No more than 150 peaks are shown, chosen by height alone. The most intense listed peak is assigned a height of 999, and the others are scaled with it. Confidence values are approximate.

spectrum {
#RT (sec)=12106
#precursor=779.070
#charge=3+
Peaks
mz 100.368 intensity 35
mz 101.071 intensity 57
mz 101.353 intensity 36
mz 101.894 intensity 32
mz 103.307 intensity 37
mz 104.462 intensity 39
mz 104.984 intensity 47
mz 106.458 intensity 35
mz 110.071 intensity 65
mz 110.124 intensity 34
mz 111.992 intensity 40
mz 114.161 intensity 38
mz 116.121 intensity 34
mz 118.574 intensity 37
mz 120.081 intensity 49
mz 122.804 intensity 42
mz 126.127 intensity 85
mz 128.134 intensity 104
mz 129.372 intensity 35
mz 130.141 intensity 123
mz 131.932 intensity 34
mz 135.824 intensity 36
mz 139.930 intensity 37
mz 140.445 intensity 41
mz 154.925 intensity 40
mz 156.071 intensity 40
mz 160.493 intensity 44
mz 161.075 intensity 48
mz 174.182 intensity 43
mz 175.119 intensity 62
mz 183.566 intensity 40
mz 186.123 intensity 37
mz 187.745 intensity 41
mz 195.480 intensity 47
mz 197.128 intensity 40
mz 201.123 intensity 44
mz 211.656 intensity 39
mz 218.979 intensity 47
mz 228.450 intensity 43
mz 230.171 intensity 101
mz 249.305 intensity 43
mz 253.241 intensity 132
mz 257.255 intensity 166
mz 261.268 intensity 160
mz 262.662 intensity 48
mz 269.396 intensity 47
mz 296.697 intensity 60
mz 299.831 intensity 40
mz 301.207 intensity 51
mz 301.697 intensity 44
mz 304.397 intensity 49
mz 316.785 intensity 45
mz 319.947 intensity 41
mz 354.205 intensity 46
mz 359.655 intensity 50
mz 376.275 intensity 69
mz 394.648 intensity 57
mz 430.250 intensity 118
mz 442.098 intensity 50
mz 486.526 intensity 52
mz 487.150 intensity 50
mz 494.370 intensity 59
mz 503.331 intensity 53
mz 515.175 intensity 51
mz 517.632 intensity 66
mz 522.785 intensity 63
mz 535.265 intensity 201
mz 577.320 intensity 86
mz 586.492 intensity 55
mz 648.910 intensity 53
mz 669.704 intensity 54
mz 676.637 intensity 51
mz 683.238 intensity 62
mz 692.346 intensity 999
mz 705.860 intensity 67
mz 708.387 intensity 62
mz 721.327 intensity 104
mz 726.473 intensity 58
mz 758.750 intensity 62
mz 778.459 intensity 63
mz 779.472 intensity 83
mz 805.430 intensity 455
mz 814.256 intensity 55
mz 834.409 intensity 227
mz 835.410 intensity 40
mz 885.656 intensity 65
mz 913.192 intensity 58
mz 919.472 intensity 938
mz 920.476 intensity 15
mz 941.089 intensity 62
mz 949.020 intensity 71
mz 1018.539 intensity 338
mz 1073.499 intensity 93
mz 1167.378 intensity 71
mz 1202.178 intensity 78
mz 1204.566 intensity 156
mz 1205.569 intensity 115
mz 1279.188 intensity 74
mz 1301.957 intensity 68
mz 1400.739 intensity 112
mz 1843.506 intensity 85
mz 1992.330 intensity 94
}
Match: [+229.1629]-AEFDINVLNQQLADMTQR
P(correct): 99%
PTMs: a TMT 6/10/11-plex tag on the N-terminus
Molecular formula: C97[13C]4H164N27[15N]O33S
Calculated monoisotopic mass: 2334.1841 Da
Explained intensity: 50%
Backbone bonds with an ion: 12 of 17
From protein: IF rod domain-containing protein (MGAL_10B045472, A0A8B6FYZ0)
Protein's organism: Mytilus galloprovincialis
Measured neutral mass: 2334.188 Da
Peak assignments:
101.07  imm. Q
120.08  imm. F
126.13  reporter
128.13  reporter
130.14  reporter
175.12  y1
230.17  intact tag
301.21  b1
430.25  b2
535.27  y4
577.32  b3
692.35  b4
721.33  y6
805.43  b5
834.41  y7
835.41  y7 iso1
919.47  b6
920.48  b6 iso1
1018.54  b7
1073.50  y9-NH3
1204.57  y10
1205.57  y10 iso1

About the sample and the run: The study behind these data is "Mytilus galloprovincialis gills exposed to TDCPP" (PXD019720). Biological source: Mytilus galloprovincialis. Sample conditions: run type: fraction series; material: gills; mixed conditions: control, solvent control (acetone) and TDCPP 10 µg/L at 7 and 28 days; extract: high pH reversed-phase peptide fraction; fraction: fraction 5. The digesting enzyme was trypsin. Spectrometer: LTQ Orbitrap Elite.